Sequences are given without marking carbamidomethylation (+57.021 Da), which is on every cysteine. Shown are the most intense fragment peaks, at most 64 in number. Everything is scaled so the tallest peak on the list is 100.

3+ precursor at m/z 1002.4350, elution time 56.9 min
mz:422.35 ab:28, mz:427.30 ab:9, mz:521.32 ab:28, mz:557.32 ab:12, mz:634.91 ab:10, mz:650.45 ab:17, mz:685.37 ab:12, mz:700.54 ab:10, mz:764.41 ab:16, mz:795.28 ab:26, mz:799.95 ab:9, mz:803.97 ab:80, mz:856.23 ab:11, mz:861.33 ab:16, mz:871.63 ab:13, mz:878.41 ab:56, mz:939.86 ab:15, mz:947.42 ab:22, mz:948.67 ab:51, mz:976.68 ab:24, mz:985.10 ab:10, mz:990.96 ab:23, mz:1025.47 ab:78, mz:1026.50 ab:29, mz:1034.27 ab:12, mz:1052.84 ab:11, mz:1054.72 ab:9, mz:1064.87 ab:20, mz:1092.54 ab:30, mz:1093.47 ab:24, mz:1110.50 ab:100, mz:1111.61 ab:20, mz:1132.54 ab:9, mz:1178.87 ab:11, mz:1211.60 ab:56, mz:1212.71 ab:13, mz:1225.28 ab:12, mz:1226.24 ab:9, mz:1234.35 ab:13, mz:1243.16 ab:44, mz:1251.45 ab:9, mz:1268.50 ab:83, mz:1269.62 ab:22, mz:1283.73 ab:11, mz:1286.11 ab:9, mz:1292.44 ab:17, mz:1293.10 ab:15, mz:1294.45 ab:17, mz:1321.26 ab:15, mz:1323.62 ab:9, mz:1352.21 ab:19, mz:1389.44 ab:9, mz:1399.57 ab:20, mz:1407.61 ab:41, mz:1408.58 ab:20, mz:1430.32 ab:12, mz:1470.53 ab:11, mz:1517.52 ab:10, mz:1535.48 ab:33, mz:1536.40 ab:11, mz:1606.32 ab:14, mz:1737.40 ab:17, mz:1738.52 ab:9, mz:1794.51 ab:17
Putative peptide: QWEICDDYPSLQAMGWFNNEVGSMK
Confidence: firm
Not ruled out: none
PTMs: only the fixed ones
Calculated monoisotopic mass: 3004.2830 Da
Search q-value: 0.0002
Protein: Beta-crystallin A3 (Cryba1, P14881)
Position in protein: 138-162
Precursor neutral mass: 3004.283 Da
Residues whose order the peaks leave open: Q1-I4, C5-D7, P9-S10, S23-K25
Peak assignments:
- 422.35: y4
- 521.32: y5
- 557.32: b4
- 634.91: y11++
- 650.45: y6
- 700.54: y12++
- 764.41: y7
- 799.95: y14++
- 803.97: b13++
- 878.41: y8
- 947.42: b7
- 948.67: y17++
- 990.96: b16++
- 1025.47: y9
- 1026.50: y9 iso1
- 1110.50: b8
- 1111.61: b8 iso1
- 1211.60: y10
- 1212.71: y10 iso1
- 1225.28: y21++
- 1243.16: b20++
- 1268.50: y11
- 1269.62: y11 iso1
- 1283.73: b21-H2O++
- 1292.44: b21++
- 1294.45: b10
- 1321.26: b22++
- 1399.57: y12
- 1407.61: b11
- 1408.58: b11 iso1
- 1430.32: b24++ or y24-H2O++
- 1470.53: y13

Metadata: Sample from Rattus norvegicus. Experimental condition: strain: Brown Norway; material: retina. The proteins underwent trypsin digestion. The instrument in this experiment was LTQ Orbitrap Velos. Expect fragment mass errors of up to 0.5 m/z.